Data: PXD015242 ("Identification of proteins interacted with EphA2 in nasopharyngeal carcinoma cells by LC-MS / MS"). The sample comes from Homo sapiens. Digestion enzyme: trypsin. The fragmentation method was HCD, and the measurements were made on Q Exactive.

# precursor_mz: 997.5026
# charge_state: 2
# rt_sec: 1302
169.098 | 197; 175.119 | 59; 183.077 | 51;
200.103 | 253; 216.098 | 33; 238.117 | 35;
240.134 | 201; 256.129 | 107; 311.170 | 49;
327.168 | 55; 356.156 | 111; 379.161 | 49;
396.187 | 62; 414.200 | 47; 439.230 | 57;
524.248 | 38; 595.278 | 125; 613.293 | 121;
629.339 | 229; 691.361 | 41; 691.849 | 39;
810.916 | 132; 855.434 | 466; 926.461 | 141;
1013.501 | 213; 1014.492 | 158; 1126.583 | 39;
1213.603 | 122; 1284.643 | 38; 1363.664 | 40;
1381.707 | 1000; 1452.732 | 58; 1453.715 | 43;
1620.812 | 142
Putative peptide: AQSSPAAPASLSAPEPASQAR (confidence 99%)
Mods: none | Chemical formula: C83H136N26O31 | Precursor mass error: +2.1 ppm | From protein: Histone deacetylase 7 (HDAC7, Q8WUI4) | Position in protein: 484-504 | Residues whose order the peaks leave open: A1-Q2, P5-A6, P14-E15, P16-S18, Q19-A20
Ion assignments: 175.119 y(1); 629.339 y(6); 855.434 y(8); 926.461 y(9); 1013.501 y(10); 1126.583 y(11); 1213.603 y(12); 1284.643 y(13); 1381.707 y(14); 691.361 y(14)++; 1452.732 y(15); 810.916 y(17)++; 200.103 b(2); 613.293 b(7); 1620.812 b(18); 183.077 b(2)-NH3; 356.156 b(4)-H2O; 524.248 b(6)-H2O; 595.278 b(7)-H2O; 169.098 PA internal; 216.098 QS internal; 238.117 SPA-H2O internal; 240.134 PAA internal; 256.129 SPA internal; 311.170 AAPA internal; 327.168 SPAA internal